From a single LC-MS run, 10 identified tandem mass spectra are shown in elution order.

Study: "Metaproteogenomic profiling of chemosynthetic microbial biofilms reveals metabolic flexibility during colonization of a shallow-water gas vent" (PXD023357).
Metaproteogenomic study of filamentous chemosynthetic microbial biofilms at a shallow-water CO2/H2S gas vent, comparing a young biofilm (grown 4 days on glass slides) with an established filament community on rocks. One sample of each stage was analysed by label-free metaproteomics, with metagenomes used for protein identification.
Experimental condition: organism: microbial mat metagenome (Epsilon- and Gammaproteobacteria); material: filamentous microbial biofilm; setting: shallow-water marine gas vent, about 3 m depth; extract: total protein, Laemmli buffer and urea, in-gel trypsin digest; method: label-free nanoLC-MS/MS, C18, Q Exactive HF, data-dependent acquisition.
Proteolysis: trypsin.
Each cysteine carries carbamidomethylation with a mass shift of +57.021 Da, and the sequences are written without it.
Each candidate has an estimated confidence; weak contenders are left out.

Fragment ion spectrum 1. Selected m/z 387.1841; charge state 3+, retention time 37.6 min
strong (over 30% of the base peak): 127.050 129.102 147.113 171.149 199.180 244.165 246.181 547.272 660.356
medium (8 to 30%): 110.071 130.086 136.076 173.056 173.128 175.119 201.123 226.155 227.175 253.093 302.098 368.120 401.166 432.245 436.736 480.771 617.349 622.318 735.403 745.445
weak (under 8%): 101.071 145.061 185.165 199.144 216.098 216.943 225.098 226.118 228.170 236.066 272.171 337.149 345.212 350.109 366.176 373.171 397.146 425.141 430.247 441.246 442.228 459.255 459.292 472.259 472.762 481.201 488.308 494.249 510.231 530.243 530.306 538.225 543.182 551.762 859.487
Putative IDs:
1. GDDHLYNTPK - 99%
Elemental formula: C50H74N14O18 | Calculated mass: 1158.5306 Da | Neutral mass: 1158.530 Da
Peak identities: 110.07: imm(H), 129.10: y1-H2O, 130.09: y1-NH3, 136.08: imm(Y), 145.06: a2, 147.11: y1, 173.06: b2, 226.16: y2-H2O, 244.17: y2, 345.21: y3, 366.18: internal DHL, 368.12: internal DDH, 397.15: a4, 425.14: b4, 436.74: y7++, 441.25: y4-H2O, 442.23: y4-NH3, 459.26: y4, 481.20: internal DDHL, 494.25: y8++, 510.23: a5, 538.23: b5, 551.76: y9++, 622.32: y5, 735.40: y6

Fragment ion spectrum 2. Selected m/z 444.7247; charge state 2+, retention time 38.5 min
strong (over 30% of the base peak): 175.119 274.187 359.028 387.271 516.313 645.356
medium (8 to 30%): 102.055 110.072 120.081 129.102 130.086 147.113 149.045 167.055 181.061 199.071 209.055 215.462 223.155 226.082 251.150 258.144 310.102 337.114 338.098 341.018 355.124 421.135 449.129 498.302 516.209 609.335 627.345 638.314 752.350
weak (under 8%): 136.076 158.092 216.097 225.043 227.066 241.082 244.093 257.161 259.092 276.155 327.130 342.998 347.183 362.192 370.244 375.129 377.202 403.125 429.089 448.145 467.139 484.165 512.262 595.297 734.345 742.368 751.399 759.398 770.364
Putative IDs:
1. ENEELVR - 99%
Elemental formula: C36H61N11O15 | Calculated mass: 887.4349 Da | Neutral mass: 887.435 Da
Peak identities: 102.06: a1, 158.09: y1-NH3, 175.12: y1, 216.10: a2, 226.08: b2-H2O, 227.07: b2-NH3, 241.08: internal EE-H2O, 244.09: b2, 257.16: y2-NH3, 259.09: internal EE, 274.19: y2, 355.12: b3-H2O, 370.24: y3-NH3, 387.27: y3, 484.17: b4-H2O, 498.30: y4-H2O, 516.31: y4, 627.35: y5-H2O, 645.36: y5, 742.37: y6-NH3, 759.40: y6

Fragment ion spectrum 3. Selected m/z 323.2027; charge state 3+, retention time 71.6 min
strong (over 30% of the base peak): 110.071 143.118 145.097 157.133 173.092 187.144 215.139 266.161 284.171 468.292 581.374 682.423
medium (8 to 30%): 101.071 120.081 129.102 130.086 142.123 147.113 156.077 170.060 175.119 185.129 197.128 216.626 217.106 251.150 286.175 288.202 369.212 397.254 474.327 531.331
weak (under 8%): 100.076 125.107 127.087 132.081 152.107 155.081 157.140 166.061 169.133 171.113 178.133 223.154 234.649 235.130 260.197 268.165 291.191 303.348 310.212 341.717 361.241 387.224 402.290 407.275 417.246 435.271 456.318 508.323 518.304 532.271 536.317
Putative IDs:
1. TALTLALHK - 99%
Elemental formula: C44H78N12O12 | Calculated mass: 966.5862 Da | Neutral mass: 966.586 Da
Peak identities: 110.07: imm(H), 129.10: y1-H2O, 130.09: y1-NH3, 145.10: a2, 147.11: y1, 155.08: b2-H2O, 157.13: internal AL-CO, 173.09: b2, 185.13: internal AL, 187.14: internal LT-CO, 197.13: internal LT-H2O, 215.14: internal LT, 223.15: internal LH-CO, 234.65: y4++, 251.15: internal LH, 266.16: y2-H2O, 268.17: b3-H2O, 284.17: y2, 286.18: b3, 291.19: y5++, 341.72: y6++, 369.21: b4-H2O, 387.22: b4, 397.25: y3, 435.27: internal LALH, 468.29: y4, 581.37: y5, 682.42: y6

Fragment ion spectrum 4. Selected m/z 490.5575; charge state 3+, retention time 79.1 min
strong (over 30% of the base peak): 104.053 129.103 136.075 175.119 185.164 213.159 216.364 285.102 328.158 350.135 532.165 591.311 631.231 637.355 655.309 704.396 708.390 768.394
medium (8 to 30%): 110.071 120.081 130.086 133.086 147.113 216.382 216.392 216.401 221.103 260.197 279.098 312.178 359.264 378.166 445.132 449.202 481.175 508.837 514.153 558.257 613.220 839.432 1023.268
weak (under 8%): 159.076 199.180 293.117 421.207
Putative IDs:
1. M(ox)HCSVMAYDVIK - 99%
Elemental formula: C62H100N16O19S3 | Calculated mass: 1468.6513 Da | Neutral mass: 1468.651 Da
Peak identities: 104.05: imm(M), 110.07: imm(H), 129.10: y1-H2O, 130.09: y1-NH3, 136.08: imm(Y), 147.11: y1, 221.10: b2-CH4SO, 260.20: y2, 285.10: b2, 350.14: internal AYD, 359.26: y3, 378.17: internal YDV, 445.13: b3, 449.20: internal AYDV, 481.18: internal MAYD, 514.15: b4-H2O, 532.17: b4, 613.22: b5-H2O, 631.23: b5, 637.36: y5, 708.39: y6, 839.43: y7

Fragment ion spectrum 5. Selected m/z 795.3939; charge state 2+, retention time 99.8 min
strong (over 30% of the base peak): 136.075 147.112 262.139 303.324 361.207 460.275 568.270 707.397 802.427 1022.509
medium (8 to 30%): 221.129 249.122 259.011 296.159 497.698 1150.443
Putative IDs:
1. (pyro)-QIASNAGYDAGVVVDK - 90%
Elemental formula: C69H108N18O25 | Calculated mass: 1588.7733 Da | Neutral mass: 1588.773 Da
Peak identities: 136.08: imm(Y), 147.11: y1, 262.14: y2, 296.16: b3, 361.21: y3, 460.28: y4, 568.27: b6, 802.43: y8, 1022.51: y10

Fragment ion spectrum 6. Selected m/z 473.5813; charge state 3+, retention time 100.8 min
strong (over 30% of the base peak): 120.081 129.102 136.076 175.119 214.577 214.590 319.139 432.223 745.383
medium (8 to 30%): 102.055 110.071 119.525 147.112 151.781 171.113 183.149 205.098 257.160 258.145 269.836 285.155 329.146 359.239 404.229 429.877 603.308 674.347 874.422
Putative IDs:
1. FGNLIEAADNVQK - 99%
Elemental formula: C62H99N17O21 | Calculated mass: 1417.7201 Da | Neutral mass: 1417.722 Da
Peak identities: 102.06: imm(E), 120.08: imm(F), 129.10: y1-H2O, 147.11: y1, 205.10: b2, 257.16: y2-H2O, 258.15: y2-NH3, 285.16: internal GNL, 319.14: b3, 329.15: internal DNV, 404.23: a4, 432.22: b4, 603.31: y5, 674.35: b6, 745.38: b7, 874.42: y8

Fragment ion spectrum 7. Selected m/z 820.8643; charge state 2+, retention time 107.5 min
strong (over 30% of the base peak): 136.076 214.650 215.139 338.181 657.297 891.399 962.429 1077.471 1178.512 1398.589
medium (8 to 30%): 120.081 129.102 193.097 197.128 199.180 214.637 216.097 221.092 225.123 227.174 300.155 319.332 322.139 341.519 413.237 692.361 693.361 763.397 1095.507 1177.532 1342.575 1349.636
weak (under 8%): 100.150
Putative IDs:
1. EIGYTDAAYGFDYR - 99%
Elemental formula: C75H101N17O25 | Calculated mass: 1639.7155 Da | Neutral mass: 1639.714 Da
Peak identities: 120.08: imm(F), 136.08: imm(Y), 193.10: internal GY-CO, 215.14: a2, 221.09: internal GY, 225.12: b2-H2O, 300.16: b3, 322.14: internal GYT, 338.18: y2, 657.30: y5, 891.40: y7, 962.43: y8, 1077.47: y9, 1178.51: y10, 1398.59: y12

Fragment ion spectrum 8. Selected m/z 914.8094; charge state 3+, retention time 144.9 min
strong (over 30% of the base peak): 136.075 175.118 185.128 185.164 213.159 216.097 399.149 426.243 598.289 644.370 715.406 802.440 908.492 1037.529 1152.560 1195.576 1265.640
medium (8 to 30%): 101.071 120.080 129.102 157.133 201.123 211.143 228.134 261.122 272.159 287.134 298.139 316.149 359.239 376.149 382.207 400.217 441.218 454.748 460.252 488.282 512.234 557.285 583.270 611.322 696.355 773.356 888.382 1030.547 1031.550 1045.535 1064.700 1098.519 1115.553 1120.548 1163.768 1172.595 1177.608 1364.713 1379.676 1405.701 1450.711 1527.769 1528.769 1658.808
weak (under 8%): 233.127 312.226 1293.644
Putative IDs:
1. IASQIGSGLTGVMYVLDEPSIGLHER - 99%
Elemental formula: C120H196N32O39S | Calculated mass: 2741.4058 Da | Neutral mass: 2741.406 Da
Peak identities: 101.07: imm(Q), 136.08: imm(Y), 157.13: a2, 175.12: y1, 185.13: b2, 185.16: internal VL-CO, 201.12: internal SI, 213.16: internal VL, 216.10: internal SQ, 272.16: b3, 287.13: y2-NH3, 382.21: b4-H2O, 400.22: b4, 441.22: y3, 454.75: y8++, 611.32: y5, 908.49: y8, 1037.53: y9, 1115.55: y21++, 1152.56: y10, 1265.64: y11, 1364.71: y12, 1527.77: y13, 1528.77: y13 isotope, 1658.81: y14

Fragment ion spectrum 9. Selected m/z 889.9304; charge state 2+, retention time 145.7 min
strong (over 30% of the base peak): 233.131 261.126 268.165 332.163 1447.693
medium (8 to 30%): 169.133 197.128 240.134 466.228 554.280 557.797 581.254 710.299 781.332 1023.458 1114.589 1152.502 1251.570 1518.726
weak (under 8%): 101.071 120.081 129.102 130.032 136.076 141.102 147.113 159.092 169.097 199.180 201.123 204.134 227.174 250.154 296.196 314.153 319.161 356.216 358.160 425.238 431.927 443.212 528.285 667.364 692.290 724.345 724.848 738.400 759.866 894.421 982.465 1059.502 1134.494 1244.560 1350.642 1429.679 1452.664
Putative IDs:
1. M(ox)IAPVVEELAEDFDGK - 99%
Elemental formula: C78H123N17O28S | Calculated mass: 1777.8444 Da | Neutral mass: 1777.846 Da
Peak identities: 120.08: imm(F), 129.10: y1-H2O, 141.10: internal AP-CO, 147.11: y1, 169.10: internal AP, 197.13: b2-CH4SO, 204.13: y2, 233.13: a2, 261.13: b2, 268.17: b3-CH4SO, 296.20: internal PVV, 314.15: b3-H2O, 319.16: y3, 332.16: b3, 358.16: internal VEE, 425.24: internal PVVE, 443.21: internal EELA, 466.23: y4, 528.29: b5, 554.28: internal PVVEE, 581.25: y5, 667.36: internal PVVEEL, 692.29: y6-H2O, 710.30: y6, 724.35: y13++, 724.85: y13++ isotope, 759.87: y14++, 781.33: y7, 894.42: y8, 1023.46: y9, 1134.49: y10-H2O, 1152.50: y10, 1251.57: y11, 1350.64: y12, 1429.68: y13-H2O, 1447.69: y13, 1518.73: y14

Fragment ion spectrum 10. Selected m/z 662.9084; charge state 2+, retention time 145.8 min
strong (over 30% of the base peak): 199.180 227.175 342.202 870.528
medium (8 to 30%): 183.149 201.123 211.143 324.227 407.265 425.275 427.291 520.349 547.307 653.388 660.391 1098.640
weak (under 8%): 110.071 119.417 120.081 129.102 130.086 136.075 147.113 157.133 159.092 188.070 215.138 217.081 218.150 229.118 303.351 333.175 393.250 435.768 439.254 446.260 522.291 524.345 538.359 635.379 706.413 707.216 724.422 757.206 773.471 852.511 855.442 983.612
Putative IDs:
1. LLDIPLITIDAK - 99%
Elemental formula: C62H109N13O18 | Calculated mass: 1323.8014 Da | Neutral mass: 1323.802 Da
Peak identities: 129.10: y1-H2O, 130.09: y1-NH3, 147.11: y1, 183.15: internal IP-CO, 199.18: a2, 201.12: y2-NH3, 211.14: internal IP, 215.14: internal IT, 218.15: y2, 227.18: b2, 229.12: internal LD, 324.23: internal IPL, 333.18: y3, 342.20: b3, 425.28: internal PLIT, 435.77: y8++, 439.25: internal LDIP, 446.26: y4, 538.36: internal PLITI, 547.31: y5, 653.39: internal PLITID, 660.39: y6, 773.47: y7, 852.51: y8-H2O, 870.53: y8, 983.61: y9, 1098.64: y10